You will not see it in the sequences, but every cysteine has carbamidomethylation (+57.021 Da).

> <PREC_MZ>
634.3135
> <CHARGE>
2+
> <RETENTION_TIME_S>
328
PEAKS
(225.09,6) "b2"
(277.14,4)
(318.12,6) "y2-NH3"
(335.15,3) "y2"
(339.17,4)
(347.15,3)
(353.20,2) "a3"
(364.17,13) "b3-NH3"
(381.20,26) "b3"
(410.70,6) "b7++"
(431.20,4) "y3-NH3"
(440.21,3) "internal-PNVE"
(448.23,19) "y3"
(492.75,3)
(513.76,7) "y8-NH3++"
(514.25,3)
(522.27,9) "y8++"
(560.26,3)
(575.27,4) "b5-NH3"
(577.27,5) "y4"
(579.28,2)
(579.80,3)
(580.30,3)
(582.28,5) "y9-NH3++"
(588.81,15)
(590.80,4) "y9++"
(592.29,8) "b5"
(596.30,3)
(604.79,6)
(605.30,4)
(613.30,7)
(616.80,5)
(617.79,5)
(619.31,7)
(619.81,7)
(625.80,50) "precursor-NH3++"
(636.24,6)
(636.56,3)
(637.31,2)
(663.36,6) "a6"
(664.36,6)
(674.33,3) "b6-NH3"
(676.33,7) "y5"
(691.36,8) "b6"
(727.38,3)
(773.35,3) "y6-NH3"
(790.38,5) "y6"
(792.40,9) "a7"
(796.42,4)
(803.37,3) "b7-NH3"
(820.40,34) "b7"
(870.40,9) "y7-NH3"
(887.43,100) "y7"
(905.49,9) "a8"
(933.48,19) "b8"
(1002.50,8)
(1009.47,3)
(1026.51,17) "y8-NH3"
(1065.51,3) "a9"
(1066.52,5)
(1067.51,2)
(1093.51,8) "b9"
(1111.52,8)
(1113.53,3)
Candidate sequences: {"SHRPNVELCR": "99%"}
Mods: only the fixed ones; Calculated monoisotopic mass: 1266.6251 Da; Precursor error: -10.0 ppm; Explained intensity: 75%; Backbone bonds with an ion: 9 of 9; Measured neutral mass: 1266.612 Da; Residues whose order the peaks leave open: none

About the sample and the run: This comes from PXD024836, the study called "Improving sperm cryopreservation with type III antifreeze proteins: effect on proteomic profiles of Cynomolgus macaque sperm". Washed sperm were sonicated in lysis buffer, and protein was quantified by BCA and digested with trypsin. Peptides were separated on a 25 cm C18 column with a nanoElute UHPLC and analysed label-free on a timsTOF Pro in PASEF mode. The sample: organism: Macaca fascicularis; material: sperm. Digestion was done with trypsin. The measurements were made on timsTOF Pro.